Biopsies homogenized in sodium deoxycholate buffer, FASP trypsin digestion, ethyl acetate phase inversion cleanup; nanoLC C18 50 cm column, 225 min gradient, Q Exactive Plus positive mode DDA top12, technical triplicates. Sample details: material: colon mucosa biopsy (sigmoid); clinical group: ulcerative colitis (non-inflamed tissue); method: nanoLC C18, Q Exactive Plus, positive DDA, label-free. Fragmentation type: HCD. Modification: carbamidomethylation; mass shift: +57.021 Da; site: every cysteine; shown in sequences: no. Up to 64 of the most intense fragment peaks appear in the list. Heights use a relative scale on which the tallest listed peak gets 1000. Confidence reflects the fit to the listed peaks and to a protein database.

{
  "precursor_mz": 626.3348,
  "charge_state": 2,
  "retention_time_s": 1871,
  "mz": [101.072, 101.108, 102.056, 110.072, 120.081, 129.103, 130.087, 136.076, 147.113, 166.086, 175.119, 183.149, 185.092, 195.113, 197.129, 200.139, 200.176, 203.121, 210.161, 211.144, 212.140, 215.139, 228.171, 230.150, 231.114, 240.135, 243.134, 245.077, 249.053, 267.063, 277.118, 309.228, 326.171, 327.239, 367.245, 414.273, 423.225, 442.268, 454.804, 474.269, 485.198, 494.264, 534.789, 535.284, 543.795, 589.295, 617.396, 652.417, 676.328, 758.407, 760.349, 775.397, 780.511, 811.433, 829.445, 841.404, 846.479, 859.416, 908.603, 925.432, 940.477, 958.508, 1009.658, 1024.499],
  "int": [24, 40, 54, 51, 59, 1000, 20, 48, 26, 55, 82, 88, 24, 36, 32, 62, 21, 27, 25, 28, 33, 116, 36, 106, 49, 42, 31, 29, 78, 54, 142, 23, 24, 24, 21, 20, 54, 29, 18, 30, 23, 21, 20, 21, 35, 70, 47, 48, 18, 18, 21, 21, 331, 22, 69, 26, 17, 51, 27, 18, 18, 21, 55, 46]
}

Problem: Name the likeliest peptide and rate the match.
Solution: KVVDNTTAKEF (prob. 0.99)

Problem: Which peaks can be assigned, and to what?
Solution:
a1 101.11
E immonium 102.06
F immonium 120.08
y1 166.09
a2 200.18
b2-H2O 210.16
b2-NH3 211.14
b2 228.17
y2-H2O 277.12
b3-H2O 309.23
b3 327.24
a4 414.27
y3 423.23
b4 442.27
y4 494.26
b10-H2O^2 534.79
b10-NH3^2 535.28
b10^2 543.80
b7 758.41
b8-H2O 811.43
b8 829.45
y8 925.43
y9 1024.50